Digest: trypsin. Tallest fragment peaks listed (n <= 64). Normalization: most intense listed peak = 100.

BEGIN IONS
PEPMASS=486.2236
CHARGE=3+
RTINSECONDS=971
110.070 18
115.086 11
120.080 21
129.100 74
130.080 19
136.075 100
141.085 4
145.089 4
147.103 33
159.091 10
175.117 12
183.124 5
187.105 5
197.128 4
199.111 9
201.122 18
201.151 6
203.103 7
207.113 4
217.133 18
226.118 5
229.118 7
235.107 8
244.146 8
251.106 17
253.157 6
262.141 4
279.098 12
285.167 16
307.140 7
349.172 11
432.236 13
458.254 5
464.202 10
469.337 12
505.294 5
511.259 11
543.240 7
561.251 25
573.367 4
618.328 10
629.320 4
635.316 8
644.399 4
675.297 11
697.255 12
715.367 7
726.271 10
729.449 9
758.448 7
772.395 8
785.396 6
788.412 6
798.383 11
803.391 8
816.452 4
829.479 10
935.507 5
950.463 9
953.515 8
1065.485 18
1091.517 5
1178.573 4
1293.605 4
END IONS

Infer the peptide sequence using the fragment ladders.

The precursor at m/z 486.2236, charge 3+, has a neutral mass of 1455.649 Da.

y ladder (C-terminus first), start = water + proton (19.018):
y2 262.141: +243.123 = a gap consistent with D + K, or R + S
y3 349.172: +87.031 = S
y4 464.202: +115.030 = maybe D
y5 561.251: +97.049 = P
y6 675.297: +114.046 = N
y7 803.391: +128.094 = K
y8 950.463: +147.072 = F
y9 1065.485: +115.022 = D
y10 1178.573: +113.088 = L/I
y11 1293.605: +115.032 = D
Step from the last y ion to MH+: 163.05 = Y

Putting the steps together: YDLDFKNP[115.030 Da]S[243.123 Da]. This is not a full sequence. L stands for leucine or isoleucine, which have the same mass.

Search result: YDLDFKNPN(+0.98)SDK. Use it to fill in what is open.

115.030 Da is N(+0.98), whose residues add up to 115.027.
243.123 Da is DK, whose residues add up to 243.122.
Its calculated mass is 1455.652 Da, and the precursor gives 1455.649.

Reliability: 98%
Peak assignments:
y(2)	262.141
y(3)	349.172
y(4)	464.202
y(5)	561.251
y(6)	675.297
y(7)	803.391
y(8)	950.463
y(9)	1065.485
y(10)	1178.573
y(11)	1293.605
b(2)	279.098
y(5)-18	543.240
a(2)	251.106
imm(F)	120.080
imm(Y)	136.075